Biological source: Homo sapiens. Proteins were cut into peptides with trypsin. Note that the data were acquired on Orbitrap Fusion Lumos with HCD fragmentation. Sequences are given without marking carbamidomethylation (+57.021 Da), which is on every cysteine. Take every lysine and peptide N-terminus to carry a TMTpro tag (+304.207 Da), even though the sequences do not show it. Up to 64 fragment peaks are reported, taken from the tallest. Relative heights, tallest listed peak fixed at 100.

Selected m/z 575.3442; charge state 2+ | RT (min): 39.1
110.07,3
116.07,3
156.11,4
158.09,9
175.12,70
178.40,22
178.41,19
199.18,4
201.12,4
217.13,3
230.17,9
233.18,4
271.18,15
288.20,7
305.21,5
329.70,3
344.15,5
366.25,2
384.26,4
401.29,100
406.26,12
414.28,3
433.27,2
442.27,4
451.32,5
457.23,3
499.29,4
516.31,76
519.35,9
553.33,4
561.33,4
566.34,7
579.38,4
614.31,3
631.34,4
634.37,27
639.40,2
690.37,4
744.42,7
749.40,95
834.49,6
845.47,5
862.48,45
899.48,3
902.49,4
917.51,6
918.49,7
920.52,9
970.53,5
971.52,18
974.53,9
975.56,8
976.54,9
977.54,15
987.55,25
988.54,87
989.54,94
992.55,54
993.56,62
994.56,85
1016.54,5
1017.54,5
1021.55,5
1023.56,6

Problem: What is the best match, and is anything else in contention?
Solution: TIDDLLR
ID confidence: 0.99

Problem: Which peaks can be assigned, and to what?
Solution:
401.29 y3
749.40 b4
516.31 y4
175.12 y1
862.48 b5
634.37 b3
271.18 y2-NH3
406.26 b1
519.35 b2
158.09 y1-NH3
975.56 b6
566.34 prec-H2O++
744.42 y6
288.20 y2
834.49 a5
344.15 int(IDD)
305.21 cleaved tag
631.34 y5
499.29 y4-NH3
384.26 y3-NH3
614.31 y5-NH3
457.23 int(IDDL)

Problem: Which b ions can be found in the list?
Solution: b1, b2, b3, b4, b5 and b6.

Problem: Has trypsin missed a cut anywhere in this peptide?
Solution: No site was missed.